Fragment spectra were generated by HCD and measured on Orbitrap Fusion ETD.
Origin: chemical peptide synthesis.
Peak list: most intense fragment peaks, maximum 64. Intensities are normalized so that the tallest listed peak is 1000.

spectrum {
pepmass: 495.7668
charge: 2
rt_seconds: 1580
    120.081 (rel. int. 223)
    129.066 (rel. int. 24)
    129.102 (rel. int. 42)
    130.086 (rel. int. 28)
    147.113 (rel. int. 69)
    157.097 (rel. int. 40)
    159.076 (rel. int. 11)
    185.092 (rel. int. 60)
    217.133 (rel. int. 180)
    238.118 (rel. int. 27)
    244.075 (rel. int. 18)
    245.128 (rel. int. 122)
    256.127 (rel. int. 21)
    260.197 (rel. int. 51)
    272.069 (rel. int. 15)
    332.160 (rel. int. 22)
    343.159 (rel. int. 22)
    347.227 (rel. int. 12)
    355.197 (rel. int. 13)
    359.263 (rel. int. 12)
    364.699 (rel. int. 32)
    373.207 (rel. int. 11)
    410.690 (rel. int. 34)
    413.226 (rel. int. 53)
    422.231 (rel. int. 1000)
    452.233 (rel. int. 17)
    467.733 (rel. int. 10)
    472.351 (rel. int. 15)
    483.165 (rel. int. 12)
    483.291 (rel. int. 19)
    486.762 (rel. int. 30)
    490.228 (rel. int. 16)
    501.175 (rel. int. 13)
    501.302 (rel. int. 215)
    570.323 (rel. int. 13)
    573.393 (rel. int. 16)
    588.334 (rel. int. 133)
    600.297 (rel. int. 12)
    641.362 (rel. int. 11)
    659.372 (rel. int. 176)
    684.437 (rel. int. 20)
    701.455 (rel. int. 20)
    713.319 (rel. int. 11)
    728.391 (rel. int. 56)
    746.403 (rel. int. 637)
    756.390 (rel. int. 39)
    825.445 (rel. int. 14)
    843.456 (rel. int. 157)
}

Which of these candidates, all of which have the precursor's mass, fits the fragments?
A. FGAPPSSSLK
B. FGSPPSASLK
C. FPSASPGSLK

Answer: C (FPSASPGSLK). Match counts for b and y ions: 5 for A, 5 for B and 12 for C.

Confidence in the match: 99%
Marked peaks: 422.23 [y9++] | 746.40 [y8] | 120.08 [F immonium] | 501.30 [y5] | 217.13 [a2] | 659.37 [y7] | 843.46 [y9] | 588.33 [y6] | 245.13 [b2] | 147.11 [y1] | 185.09 [internal PS] | 728.39 [y8-H2O] | 413.23 [y9-H2O++] | 260.20 [y2] | 129.10 [y1-H2O] | 157.10 [internal PS-CO] | 364.70 [y8-H2O++] | 486.76 [p-H2O++] | 130.09 [y1-NH3] | 238.12 [internal PSA-H2O] | 332.16 [b3] | 343.16 [internal PSAS] | 256.13 [internal PSA] | 483.29 [y5-H2O] | 490.23 [b5] | 825.45 [y9-H2O] | 355.20 [internal PGSL] | 570.32 [y6-H2O] | 347.23 [y3] | 641.36 [y7-H2O] | 159.08 [internal SA] | 713.32 [b8-H2O]